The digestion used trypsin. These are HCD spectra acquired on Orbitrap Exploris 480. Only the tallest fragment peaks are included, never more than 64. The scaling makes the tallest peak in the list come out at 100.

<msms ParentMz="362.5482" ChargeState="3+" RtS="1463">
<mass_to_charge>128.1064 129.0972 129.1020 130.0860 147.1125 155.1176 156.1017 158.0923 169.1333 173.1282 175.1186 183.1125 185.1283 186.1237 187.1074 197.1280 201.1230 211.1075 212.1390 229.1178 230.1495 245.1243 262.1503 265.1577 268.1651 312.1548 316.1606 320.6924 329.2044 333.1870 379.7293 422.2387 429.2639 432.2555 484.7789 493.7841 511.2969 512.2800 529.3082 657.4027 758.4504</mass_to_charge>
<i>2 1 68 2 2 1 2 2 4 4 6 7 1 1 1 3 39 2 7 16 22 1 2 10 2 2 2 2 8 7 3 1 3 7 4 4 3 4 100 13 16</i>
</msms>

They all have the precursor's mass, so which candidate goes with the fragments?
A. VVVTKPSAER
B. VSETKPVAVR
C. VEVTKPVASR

C. Count the b and y ions that match: 2 for A, 3 for B and 13 for C.

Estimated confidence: 0.99
Matched peaks:
  175.12 y1
  262.15 y2
  333.19 y3
  432.26 y4
  529.31 y5
  265.16 y5++
  657.40 y6
  329.20 y6++
  758.45 y7
  379.73 y7++
  429.26 y8++
  493.78 y9++
  229.12 b2
  158.09 y1-NH3
  245.12 y2-NH3
  316.16 y3-NH3
  511.30 y5-H2O
  512.28 y5-NH3
  320.69 y6-NH3++
  484.78 y9-H2O++
  211.11 b2-H2O
  201.12 a2
  169.13 PV-CO internal
  197.13 PV internal
  212.14 TK-H2O internal
  230.15 TK internal
  268.17 PVA internal